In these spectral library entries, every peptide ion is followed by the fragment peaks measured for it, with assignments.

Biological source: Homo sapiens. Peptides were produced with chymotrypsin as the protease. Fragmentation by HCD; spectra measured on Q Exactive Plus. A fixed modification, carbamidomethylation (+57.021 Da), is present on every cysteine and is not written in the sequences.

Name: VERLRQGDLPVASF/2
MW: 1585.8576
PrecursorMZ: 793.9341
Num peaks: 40
110.071 132
120.081 224 immonium F
129.102 411
136.076 104
159.076 83 internal AS
166.085 125 y1+
178.053 203
197.128 99 internal PV
201.123 142 a2+
210.025 430
229.155 87
242.149 145
253.117 185 y2+
263.138 82
268.164 136 internal PVA
429.252 92
477.758 999 b8++
520.277 265 y5+
525.788 104 b9-NH3++
534.300 162 b9++
574.315 124 b10-NH3++
618.363 147
632.362 168 b11++
633.360 587 y6+
653.884 105
667.881 210 b12++
679.880 281 y12++
697.395 80
702.388 86 b13-H2O++
702.885 99 b13-NH3++
711.397 252 b13++
720.401 617
776.414 134
784.932 214 parent-H2O++
785.428 230 parent-NH3++
937.486 279 b8-NH3+
954.509 647 b8+
1050.570 394 b9-NH3+
1202.650 91 y11+
1246.686 84 b11-NH3+
Conf.: 0.99

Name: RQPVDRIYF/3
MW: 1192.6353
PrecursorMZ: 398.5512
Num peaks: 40
103.054 44
110.071 62
112.087 44 immonium R-NH3
120.081 999 immonium F
129.102 198
136.075 453 immonium Y
157.108 50
165.054 96
166.086 330 y1+
169.102 126
169.133 72
182.081 158
187.984 44
218.636 47
227.150 174
255.108 48
257.172 58 a2+
268.140 44 b2-NH3+
285.166 667 b2+
329.148 84 y2+
362.715 43
368.196 66 b6-NH3++
370.253 64
376.711 567 b6++
380.207 42
419.254 81
432.761 109
433.255 160 b7++
441.291 49
469.286 175
492.273 34
500.786 344
514.785 158 b8++
566.291 38
588.361 128
596.314 54 b5+
598.333 73 y4+
616.356 119
713.360 412 y5+
812.426 40 y6+
Conf.: 0.99

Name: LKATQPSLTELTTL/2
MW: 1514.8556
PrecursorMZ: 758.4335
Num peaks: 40
129.102 512
132.102 150 y1+
143.118 100
175.108 164 internal TT-CO
185.092 228 internal PS
187.144 140
203.102 480 internal TT
215.138 234 y2-H2O+
231.097 126 internal TE
233.149 999 y2+
242.185 201 b2+
272.159 119
280.165 96 internal PSL-H2O
298.176 302 internal PSL
316.186 92 y3-H2O+
334.196 111 y3+
344.181 125 internal LTE
381.211 102
440.211 90
457.239 93
507.292 94
510.256 143
525.304 137 b5-NH3+
526.292 123 b10-H2O++
528.264 199 internal PSLTE
535.295 110 b10++
542.329 431 b5+
623.337 111
641.351 260 internal PSLTEL
683.881 118 b13-H2O++
724.385 195
839.501 142 b8+
938.516 117
940.544 124 b9+
941.527 84
974.528 84 y9+
1069.587 530 b10+
1182.670 329 b11+
1265.705 167 b12-H2O+
1283.722 166 b12+
Conf.: 0.99

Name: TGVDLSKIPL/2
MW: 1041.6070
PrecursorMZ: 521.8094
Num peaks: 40
120.081 814
129.102 411
131.081 88 a2+
132.102 63 y1+
136.075 924
159.076 308 b2+
159.091 91
166.086 734
185.128 71
188.070 67
199.180 256
201.123 63
216.134 198
219.134 65
223.107 79
226.155 71
227.176 68
229.154 999 y2+
242.150 56
258.145 106 b3+
329.150 144
329.216 155 internal LSK
373.172 123 b4+
426.310 73
442.303 141 internal LSKI
444.246 100 internal DLSK
486.258 65 b5+
487.288 89
519.253 66
539.316 115
557.325 321
573.287 56 b6+
602.327 77
603.332 80
650.347 72
701.383 62 b7+
713.456 111
796.455 93 b8-H2O+
814.464 221 b8+
815.444 142
Conf.: 0.99